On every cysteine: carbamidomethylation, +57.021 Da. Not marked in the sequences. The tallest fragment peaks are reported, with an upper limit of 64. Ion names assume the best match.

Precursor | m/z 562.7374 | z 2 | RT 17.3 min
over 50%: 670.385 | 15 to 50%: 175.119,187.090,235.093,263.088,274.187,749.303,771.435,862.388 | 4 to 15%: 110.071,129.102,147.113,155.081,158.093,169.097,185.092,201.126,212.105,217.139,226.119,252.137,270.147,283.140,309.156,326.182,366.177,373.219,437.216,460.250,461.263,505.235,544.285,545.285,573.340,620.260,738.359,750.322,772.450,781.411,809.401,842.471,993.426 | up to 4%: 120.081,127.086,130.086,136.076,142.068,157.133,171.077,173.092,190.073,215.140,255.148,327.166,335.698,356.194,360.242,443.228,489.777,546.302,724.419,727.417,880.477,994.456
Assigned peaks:
- 175.119: y1+ +R
- 505.235: y4+ +QSD
- 620.260: y5+ +D
- 749.303: y6+ +E
- 862.388: y7+ +L
- 993.426: y8+ +M
- 263.088: b2+ +MM
- 158.093: y1-NH3+
- 235.093: a2+
Leading candidate: MMLEDQSDR - 99%
Mods: none
Molecular formula: C43H73N13O18S2
Mass error: -3.2 ppm
Bond coverage: 6 of 8
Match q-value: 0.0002
Source protein: Collagen alpha-5(VI) chain (COL6A5, A0A3Q1LXW3)
Protein positions: 1315-1323
Observed mass: 1123.460 Da
Order not fixed by the main ion series: Q6-D8

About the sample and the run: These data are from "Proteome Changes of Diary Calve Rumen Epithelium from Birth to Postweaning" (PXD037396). Source species: Bos taurus. Sample conditions: strain: Holstein; material: rumen epithelium. Proteins were cut into peptides with trypsin. Fragmentation: HCD; instrument: Q Exactive HF.